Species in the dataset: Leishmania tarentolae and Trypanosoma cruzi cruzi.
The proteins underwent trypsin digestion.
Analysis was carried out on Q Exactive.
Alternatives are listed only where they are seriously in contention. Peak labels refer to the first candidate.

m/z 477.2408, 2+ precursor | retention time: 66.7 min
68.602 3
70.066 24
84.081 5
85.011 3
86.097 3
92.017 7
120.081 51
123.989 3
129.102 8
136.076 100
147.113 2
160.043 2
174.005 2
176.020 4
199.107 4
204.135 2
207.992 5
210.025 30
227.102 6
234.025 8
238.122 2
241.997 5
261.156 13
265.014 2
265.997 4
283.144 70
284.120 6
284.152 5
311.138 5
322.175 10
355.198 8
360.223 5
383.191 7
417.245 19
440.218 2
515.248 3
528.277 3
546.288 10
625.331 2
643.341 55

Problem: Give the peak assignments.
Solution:
y(1) +K: 147.11
y(2) +G: 204.14
y(3) +G: 261.16
y(4) +V: 360.22
y(5) +G: 417.25
y(6) +E: 546.29
y(7) +P: 643.34
y(7)^2: 322.18
b(2) +YF: 311.14
y(1)-18: 129.10
y(6)-18: 528.28
y(7)-18: 625.33
a(2): 283.14
int PE-28: 199.11
int PE: 227.10
int PEGV: 383.19
imm P: 70.07
imm K-17: 84.08
imm F: 120.08
imm Y: 136.08

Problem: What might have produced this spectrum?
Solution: YFPEGVGGK [0.99]